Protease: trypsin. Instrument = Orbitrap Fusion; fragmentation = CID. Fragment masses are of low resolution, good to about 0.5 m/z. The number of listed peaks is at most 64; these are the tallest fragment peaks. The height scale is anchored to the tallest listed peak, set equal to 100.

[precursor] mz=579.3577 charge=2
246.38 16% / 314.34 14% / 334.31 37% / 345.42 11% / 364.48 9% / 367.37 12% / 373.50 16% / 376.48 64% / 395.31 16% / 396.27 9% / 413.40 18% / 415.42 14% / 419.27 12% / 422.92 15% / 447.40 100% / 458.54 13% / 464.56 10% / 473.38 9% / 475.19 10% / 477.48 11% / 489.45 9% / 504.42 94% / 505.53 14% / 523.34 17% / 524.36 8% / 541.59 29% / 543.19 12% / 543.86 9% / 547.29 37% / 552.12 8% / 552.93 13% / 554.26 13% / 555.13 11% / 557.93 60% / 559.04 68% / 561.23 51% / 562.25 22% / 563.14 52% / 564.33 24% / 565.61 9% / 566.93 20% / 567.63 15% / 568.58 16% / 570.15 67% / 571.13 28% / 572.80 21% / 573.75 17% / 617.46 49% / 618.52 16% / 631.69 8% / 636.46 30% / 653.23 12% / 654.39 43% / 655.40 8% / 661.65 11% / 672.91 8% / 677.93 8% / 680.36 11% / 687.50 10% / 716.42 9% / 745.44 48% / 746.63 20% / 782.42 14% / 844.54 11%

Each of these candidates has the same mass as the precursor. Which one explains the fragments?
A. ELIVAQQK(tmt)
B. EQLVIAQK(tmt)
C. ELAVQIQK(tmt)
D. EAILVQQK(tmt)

C: ELAVQIQK(tmt). b and y ions matched: 5 for A, 4 for B, 13 for C and 7 for D.

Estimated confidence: secure, 99%
Assignments:
376.48 y1
504.42 y2
617.46 y3
745.44 y4
373.50 y4++
844.54 y5
458.54 y6++
314.34 b3
413.40 b4
654.39 b6
782.42 b7
395.31 b4-H2O
523.34 b5-H2O
636.46 b6-H2O
570.15 precursor-H2O++
505.53 y2 13C
618.52 y3 13C
655.40 b6 13C
746.63 y4 13C